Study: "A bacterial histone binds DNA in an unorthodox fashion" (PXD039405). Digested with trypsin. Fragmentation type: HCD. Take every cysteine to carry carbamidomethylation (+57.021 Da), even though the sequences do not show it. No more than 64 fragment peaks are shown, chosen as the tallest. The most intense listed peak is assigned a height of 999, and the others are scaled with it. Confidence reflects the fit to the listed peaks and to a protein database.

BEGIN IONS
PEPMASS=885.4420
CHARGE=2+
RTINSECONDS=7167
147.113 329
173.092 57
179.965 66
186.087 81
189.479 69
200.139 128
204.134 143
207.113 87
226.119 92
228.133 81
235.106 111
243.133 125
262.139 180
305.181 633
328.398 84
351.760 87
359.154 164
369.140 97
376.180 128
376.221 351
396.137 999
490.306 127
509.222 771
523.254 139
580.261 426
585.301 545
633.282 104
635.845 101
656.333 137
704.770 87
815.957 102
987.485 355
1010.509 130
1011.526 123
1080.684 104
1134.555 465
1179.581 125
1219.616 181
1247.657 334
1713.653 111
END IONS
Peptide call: RIAEDAPYAFLFNDK - fairly confident, 90%
Mods: none
Molecular formula: C82H120N20O24
Precursor error: -5.1 ppm
Protein's organism: Bdellovibrio bacteriovorus
Order taken from the database: R1-D5, P7-A9
Assignments:
* 147.113 = y1
* 262.139 = y2
* 359.154 = y3-NH3
* 376.180 = y3
* 523.254 = y4
* 585.301 = b5
* 656.333 = b6
* 987.485 = b9
* 1134.555 = b10
* 1247.657 = b11